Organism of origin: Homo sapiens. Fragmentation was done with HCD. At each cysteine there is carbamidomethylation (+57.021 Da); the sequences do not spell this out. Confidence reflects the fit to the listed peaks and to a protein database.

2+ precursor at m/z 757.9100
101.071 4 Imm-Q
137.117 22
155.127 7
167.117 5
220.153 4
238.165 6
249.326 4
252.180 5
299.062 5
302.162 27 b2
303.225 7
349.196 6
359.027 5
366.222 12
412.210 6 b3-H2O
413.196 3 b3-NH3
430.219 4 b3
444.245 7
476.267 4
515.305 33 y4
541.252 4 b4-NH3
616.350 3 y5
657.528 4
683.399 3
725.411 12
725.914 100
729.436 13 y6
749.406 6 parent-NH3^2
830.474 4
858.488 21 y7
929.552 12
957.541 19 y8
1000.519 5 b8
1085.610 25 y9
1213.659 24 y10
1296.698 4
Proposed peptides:
* (+42.01)-KMQQVEITDPKR - very high
Chemical formula: C64H111N19O21S
Calculated mass: 1513.7923 Da
Matched intensity: 45%
Backbone bonds with an ion: 7 of 11
Order not fixed by the main ion series: K1-M2, D9-R12